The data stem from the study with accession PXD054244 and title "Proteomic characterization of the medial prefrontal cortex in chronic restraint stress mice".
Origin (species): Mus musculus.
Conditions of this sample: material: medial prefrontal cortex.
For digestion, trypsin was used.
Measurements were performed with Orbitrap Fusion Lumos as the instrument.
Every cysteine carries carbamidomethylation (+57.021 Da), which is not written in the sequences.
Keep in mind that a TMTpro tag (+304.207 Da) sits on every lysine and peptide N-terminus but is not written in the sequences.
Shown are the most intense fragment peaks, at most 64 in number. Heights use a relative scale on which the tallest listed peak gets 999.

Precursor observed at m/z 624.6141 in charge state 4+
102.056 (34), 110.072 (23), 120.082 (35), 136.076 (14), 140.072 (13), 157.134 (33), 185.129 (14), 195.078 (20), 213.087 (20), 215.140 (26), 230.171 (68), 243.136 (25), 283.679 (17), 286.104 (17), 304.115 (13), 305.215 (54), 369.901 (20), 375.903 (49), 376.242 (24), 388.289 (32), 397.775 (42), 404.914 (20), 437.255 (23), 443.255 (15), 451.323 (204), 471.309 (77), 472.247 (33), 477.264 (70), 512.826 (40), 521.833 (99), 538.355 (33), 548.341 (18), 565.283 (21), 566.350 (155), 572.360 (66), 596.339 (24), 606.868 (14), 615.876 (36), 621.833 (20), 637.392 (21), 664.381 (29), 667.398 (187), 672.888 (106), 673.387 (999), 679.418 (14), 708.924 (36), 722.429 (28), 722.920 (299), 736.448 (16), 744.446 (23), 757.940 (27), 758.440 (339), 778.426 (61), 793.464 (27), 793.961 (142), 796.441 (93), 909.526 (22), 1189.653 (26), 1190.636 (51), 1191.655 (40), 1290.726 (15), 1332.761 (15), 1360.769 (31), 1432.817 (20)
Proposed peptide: GKFTTSDVAAIETDK
Match confidence: 99%
Other possibilities: none in contention
Modified residues: only the fixed ones; Elemental formula: C92[13C]21H186N20[15N]6O35; Monoisotopic mass: 2494.4101 Da; Explained intensity: 75%; Bond coverage: 13 of 14; From protein: Hexokinase-1 (Hk1, P17710); Species: Mus musculus
Peaks accounted for:
imm(E) 102.056
imm(F) 120.082
internal AI-CO 157.134
internal AI 185.129
internal IE-CO 215.140
internal IE 243.136
y2++ 283.679
internal TSD-H2O 286.104
internal TSD 304.115
tag ion 305.215
b2++ 397.775
y1 451.323
b3++ 471.309
b4-H2O++ 512.826
b4++ 521.833
y2-H2O 548.341
y2 566.350
b5++ 572.360
b6-H2O++ 606.868
b6++ 615.876
b7-H2O++ 664.381
y3 667.398
b7++ 673.387
b8++ 722.920
b9++ 758.440
y4-H2O 778.426
b10++ 793.961
y4 796.441
y5 909.526